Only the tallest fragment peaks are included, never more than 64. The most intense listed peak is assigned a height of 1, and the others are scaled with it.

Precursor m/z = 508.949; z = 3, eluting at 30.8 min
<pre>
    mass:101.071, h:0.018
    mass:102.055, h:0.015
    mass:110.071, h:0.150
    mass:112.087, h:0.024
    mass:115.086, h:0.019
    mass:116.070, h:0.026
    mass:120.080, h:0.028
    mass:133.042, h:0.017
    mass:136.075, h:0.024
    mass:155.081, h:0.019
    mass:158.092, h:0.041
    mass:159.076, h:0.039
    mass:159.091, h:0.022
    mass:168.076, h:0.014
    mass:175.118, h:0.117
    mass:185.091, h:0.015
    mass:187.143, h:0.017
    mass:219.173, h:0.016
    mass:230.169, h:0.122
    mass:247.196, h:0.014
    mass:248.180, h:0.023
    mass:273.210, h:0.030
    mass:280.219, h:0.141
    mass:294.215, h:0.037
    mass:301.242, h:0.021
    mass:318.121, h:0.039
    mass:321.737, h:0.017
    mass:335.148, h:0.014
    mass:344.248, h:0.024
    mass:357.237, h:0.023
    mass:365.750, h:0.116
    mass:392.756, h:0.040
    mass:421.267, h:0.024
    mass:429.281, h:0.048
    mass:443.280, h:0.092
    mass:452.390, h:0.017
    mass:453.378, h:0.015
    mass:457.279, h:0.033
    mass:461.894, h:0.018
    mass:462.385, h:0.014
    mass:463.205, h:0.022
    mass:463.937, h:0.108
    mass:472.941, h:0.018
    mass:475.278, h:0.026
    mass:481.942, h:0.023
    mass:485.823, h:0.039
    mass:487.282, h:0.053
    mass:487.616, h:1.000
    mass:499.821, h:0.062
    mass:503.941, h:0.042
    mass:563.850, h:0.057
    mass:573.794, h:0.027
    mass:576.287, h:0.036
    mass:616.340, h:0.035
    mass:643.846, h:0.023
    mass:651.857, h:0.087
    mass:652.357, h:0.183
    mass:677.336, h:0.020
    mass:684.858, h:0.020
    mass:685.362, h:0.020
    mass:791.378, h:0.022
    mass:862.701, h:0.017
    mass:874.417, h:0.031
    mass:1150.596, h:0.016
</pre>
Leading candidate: (+229.16)-K(+229.16)M(+15.99)NTIQC(+57.02)R, fairly confident
Matched intensity: 45%
Organism: Mus musculus
Residues whose order the peaks leave open: none
Peak labels: 101.07 -> Q immonium, 112.09 -> R-17 immonium, 133.04 -> C(cam) immonium, 158.09 -> y1-17, 168.08 -> y2^2+, 175.12 -> y1, 230.17 -> cleaved tag, 294.22 -> b1^2+, 318.12 -> y2-17, 335.15 -> y2, 463.21 -> y3, 475.28 -> b4^2+, 487.62 -> precursor-64^3+, 576.29 -> y4, 677.34 -> y5, 791.38 -> y6, 874.42 -> y7-64

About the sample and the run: The biological source of the sample is Mus musculus. Conditions of this sample: material: CD4+ T cell blasts; extract: streptavidin affinity purification; mixed: p110δ-AviTag vs control pull-down, unstimulated vs TCR-stimulated. Digestion: trypsin. Measured on Q Exactive Plus (HCD).